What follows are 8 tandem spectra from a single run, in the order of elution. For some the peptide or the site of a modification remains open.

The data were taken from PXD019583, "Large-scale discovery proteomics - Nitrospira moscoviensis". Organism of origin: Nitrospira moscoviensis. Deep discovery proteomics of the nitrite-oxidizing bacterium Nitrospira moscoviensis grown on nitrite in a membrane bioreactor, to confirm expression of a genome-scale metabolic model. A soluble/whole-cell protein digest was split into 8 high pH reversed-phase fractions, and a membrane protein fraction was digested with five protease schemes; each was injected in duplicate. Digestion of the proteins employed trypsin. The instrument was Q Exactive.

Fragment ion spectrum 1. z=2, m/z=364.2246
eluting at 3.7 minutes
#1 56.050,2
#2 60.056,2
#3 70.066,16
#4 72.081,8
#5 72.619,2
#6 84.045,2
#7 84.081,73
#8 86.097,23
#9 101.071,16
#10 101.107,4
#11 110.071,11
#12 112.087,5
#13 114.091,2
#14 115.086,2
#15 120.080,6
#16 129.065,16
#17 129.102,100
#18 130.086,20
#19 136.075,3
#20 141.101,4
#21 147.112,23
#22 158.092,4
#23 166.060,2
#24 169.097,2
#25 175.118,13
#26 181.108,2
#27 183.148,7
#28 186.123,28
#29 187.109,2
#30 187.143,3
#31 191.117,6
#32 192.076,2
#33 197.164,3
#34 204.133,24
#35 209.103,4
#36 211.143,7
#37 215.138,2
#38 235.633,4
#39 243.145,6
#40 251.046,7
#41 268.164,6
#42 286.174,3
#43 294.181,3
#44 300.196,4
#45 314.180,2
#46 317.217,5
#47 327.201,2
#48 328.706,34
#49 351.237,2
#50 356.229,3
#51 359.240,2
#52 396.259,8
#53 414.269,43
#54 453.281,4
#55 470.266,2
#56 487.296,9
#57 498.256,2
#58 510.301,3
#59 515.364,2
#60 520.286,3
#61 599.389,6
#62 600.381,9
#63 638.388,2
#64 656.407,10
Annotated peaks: nothing assigned
Peptide call: none found
Measured neutral mass: 726.435 Da

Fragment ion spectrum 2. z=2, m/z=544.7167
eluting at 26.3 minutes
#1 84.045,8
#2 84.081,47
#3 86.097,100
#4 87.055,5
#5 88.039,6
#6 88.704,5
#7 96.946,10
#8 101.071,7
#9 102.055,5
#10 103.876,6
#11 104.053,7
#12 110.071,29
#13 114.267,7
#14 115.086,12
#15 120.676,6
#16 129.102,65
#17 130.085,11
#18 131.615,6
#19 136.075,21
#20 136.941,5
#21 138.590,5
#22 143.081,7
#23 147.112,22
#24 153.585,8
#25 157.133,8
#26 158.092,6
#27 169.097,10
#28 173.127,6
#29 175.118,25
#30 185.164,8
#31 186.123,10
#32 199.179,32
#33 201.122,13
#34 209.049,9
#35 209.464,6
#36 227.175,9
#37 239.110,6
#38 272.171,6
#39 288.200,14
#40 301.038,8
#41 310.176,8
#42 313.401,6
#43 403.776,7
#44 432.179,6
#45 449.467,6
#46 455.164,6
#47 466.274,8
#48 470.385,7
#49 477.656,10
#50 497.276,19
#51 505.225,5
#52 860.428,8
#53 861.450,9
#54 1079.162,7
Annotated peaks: nothing assigned
Peptide call: unidentified
Measured neutral mass: 1087.419 Da

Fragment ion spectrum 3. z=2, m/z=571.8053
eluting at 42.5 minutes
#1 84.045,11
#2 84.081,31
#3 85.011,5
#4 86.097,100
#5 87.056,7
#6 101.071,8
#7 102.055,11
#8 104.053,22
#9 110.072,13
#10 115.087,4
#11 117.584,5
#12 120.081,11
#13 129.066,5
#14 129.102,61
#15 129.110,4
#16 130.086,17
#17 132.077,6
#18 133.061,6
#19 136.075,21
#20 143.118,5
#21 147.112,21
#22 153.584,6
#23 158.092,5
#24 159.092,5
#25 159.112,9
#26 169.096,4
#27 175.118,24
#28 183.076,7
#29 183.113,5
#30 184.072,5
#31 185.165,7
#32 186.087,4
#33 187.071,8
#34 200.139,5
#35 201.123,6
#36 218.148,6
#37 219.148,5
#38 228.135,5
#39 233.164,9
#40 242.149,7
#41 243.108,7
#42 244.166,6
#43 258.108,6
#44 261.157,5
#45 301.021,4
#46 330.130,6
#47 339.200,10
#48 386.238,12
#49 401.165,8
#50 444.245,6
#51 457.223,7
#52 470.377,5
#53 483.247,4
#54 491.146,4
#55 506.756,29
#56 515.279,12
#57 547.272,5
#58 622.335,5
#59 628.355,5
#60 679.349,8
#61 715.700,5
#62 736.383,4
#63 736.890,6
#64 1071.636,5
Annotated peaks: nothing assigned
Peptide call: no peptide assigned
Measured neutral mass: 1141.596 Da

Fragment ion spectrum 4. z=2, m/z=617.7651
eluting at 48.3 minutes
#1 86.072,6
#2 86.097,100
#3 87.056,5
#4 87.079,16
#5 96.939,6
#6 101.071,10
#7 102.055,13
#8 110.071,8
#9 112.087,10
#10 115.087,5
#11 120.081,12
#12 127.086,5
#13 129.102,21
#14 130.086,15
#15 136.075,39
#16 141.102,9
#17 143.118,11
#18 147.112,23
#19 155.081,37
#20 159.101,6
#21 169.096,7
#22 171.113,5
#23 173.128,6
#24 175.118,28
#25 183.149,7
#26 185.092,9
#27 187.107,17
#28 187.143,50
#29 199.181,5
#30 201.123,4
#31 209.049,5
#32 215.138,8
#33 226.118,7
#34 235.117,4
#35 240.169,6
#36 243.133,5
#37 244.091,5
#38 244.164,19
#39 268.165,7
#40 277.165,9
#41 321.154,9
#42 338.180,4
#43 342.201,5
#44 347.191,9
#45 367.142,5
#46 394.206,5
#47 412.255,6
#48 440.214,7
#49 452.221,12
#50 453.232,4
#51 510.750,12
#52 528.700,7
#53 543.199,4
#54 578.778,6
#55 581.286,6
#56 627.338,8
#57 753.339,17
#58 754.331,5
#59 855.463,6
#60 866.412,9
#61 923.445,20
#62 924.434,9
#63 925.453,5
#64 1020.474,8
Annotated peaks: nothing assigned
Peptide call: no confident match
Measured neutral mass: 1233.516 Da

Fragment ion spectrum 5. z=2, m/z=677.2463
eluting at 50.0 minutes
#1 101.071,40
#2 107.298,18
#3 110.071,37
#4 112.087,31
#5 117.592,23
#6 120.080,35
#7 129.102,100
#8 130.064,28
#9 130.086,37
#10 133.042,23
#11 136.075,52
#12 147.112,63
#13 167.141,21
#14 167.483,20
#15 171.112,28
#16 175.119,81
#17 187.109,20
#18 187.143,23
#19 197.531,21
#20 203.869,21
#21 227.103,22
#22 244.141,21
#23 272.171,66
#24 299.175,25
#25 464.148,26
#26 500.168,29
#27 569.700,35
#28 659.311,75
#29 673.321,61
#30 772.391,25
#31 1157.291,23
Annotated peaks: nothing assigned
Peptide call: no confident match
Measured neutral mass: 1352.478 Da

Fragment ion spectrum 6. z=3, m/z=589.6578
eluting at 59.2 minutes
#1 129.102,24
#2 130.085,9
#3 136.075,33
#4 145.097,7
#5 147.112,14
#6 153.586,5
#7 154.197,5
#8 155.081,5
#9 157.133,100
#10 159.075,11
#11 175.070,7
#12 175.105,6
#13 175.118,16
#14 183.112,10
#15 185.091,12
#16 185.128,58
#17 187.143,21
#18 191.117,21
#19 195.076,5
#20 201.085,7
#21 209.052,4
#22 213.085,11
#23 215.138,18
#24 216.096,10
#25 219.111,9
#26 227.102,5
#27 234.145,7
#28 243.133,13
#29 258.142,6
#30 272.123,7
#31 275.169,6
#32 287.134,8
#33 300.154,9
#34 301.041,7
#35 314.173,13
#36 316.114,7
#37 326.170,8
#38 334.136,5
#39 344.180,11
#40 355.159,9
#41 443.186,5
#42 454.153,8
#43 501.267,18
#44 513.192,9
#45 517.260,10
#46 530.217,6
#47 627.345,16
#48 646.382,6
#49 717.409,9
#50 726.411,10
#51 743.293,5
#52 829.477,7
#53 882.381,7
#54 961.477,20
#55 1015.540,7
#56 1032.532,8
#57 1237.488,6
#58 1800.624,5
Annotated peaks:
y1 +K	147.112
y2 +Q	275.169
y4 +PE	501.267
b5	627.345
b5^2	314.173
b6 +V	726.411
y1-18	129.102
y1-17	130.085
y2-17	258.142
Peptide call: LRIDEVQAEVLPEQK - 90%
Mass error: -3.3 ppm
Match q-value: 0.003
Protein: P-type copper-exporting ATPase (actP, A0A0K2GE73)
Protein positions: 752-766
Measured neutral mass: 1765.952 Da

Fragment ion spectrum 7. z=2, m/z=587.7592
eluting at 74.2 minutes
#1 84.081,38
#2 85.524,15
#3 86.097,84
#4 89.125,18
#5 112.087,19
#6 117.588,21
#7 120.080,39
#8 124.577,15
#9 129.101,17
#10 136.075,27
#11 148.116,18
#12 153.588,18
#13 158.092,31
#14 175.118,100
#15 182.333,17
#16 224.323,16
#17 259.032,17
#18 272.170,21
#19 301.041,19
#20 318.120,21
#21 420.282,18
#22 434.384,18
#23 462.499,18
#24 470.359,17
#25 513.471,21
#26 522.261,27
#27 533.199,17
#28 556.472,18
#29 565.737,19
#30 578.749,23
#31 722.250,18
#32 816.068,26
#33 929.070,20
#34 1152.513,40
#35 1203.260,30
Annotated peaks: nothing assigned
Peptide call: unknown
Measured neutral mass: 1173.504 Da

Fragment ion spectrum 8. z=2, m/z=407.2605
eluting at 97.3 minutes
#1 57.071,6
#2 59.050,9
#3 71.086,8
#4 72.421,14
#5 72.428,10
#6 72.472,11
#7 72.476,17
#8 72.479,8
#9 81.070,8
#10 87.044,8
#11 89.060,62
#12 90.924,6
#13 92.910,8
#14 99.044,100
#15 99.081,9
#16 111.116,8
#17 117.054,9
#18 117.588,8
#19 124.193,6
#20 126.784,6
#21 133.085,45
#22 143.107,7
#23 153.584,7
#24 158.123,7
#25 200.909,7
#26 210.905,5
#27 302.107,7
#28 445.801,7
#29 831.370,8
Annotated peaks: nothing assigned
Peptide call: not identified
Measured neutral mass: 812.506 Da